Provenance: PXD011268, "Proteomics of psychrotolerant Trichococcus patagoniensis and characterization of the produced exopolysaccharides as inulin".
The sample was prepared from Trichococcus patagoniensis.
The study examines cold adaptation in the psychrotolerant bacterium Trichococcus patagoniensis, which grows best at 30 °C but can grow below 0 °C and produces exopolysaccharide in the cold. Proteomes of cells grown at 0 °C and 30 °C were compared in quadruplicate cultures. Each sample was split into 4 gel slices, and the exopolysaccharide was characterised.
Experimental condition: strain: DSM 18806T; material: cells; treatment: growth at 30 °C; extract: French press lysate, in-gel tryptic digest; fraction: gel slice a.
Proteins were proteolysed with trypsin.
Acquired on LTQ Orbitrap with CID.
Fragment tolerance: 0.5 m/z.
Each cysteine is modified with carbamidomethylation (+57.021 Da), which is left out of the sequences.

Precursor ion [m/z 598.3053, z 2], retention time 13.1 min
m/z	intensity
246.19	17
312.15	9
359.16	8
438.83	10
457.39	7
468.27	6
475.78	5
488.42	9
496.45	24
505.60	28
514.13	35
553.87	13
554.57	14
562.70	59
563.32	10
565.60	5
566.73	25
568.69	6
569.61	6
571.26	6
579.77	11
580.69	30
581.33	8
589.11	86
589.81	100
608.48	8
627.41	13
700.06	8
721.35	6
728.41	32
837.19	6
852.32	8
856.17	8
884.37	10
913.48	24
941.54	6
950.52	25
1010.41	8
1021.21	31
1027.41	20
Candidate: APNGQTMHIAR - very strong
Modifications: none; Formula: C49H82N18O15S; Theoretical neutral mass: 1194.5928 Da; Mass error: +2.7 ppm; Intensity explained: 57%; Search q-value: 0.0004; Organism: Trichococcus patagoniensis; Stretches of unproven order: G4-Q5
Marked peaks:
y2	246.19
y3	359.16
y4	496.45
y5	627.41
y6	728.41
y8	913.48
y8^2+	457.39
y9	1027.41
y9^2+	514.13
y10^2+	562.70
b5	468.27
b8	837.19
b9	950.52
b9^2+	475.78
b10	1021.21
y9-17	1010.41
y10-18^2+	553.87
a4	312.15
prec-18^2+	589.11